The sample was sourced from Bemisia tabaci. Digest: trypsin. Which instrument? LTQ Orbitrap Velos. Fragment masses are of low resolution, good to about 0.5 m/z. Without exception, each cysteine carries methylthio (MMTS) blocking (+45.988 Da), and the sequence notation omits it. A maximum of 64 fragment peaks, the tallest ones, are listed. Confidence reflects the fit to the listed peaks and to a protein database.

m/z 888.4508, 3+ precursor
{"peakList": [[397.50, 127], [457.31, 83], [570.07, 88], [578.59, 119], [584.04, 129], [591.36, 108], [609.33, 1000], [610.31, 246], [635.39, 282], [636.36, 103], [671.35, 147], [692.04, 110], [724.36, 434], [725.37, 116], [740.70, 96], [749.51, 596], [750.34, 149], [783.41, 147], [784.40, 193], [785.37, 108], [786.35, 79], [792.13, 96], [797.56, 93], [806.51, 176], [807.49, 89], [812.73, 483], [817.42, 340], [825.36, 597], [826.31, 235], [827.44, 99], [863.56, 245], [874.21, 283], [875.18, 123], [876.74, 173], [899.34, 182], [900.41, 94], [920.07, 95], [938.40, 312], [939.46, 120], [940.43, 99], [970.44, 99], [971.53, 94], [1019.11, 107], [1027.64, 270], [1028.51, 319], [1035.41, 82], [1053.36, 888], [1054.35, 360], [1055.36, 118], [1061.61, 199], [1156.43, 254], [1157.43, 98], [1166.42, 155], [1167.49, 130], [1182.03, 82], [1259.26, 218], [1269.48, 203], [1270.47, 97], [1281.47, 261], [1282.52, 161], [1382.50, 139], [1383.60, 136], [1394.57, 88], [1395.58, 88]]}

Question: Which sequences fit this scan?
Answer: LDANKELDQELLDIDLTDPDLHK (confident, 99%)

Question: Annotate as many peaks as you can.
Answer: {"609.33": "y5", "610.31": "y5 M+1", "635.39": "b11^2", "671.35": "b6", "692.04": "b12^2", "724.36": "y6", "725.37": "y6 M+1", "749.51": "b13^2", "784.40": "b7", "785.37": "b7 M+1", "812.73": "y21^3", "825.36": "y7", "826.31": "y7 M+1", "863.56": "b15^2", "899.34": "b8", "900.41": "b8 M+1", "920.07": "b16^2", "938.40": "y8", "939.46": "y8 M+1", "970.44": "b17^2", "1019.11": "b18-18^2", "1035.41": "y9-18", "1053.36": "y9", "1054.35": "y9 M+1", "1061.61": "y18^2", "1156.43": "b10", "1157.43": "b10 M+1", "1166.42": "y10", "1167.49": "y10 M+1", "1259.26": "b22^2", "1269.48": "b11", "1270.47": "b11 M+1", "1281.47": "y11", "1282.52": "y11 M+1", "1382.50": "b12", "1383.60": "b12 M+1", "1394.57": "y12", "1395.58": "y12 M+1"}

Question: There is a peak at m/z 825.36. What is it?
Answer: You are looking at y7 at m/z 825.36, which corresponds to the last 7 residues (TDPDLHK), charge 1+.